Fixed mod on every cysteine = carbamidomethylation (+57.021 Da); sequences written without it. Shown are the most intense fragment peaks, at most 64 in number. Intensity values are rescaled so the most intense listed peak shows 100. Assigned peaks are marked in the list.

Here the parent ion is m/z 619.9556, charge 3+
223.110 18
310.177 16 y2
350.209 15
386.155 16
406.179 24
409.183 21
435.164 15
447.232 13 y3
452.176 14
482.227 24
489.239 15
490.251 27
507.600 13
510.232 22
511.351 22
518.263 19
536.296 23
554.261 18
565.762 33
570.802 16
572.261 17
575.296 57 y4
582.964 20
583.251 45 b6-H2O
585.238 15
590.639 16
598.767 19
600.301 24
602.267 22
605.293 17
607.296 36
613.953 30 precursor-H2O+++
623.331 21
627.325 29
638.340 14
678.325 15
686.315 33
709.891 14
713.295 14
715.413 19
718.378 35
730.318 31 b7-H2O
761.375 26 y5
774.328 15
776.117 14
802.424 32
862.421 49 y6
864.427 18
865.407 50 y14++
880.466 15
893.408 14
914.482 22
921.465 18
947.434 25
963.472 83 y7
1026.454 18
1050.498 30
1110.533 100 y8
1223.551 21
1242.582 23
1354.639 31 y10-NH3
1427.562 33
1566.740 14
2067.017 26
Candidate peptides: {"QDGSVNFFTTWQHYK": 0.99}
PTMs: none; Calculated monoisotopic mass: 1856.8482 Da; Precursor mass error: -1.7 ppm; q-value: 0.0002; Protein match: Angiopoietin-related protein 6 (ANGPTL6, Q8NI99); Location: 303-317; Neutral mass: 1856.845 Da; Stretches of unproven order: D2-F7, Y14-K15

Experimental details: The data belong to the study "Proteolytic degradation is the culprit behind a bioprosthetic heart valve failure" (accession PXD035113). Sample: Homo sapiens. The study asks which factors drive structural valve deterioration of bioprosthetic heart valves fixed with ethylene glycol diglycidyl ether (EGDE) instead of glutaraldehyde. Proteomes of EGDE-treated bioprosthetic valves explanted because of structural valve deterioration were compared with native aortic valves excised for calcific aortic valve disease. Proteins were cut into peptides with trypsin. MS used: maXis.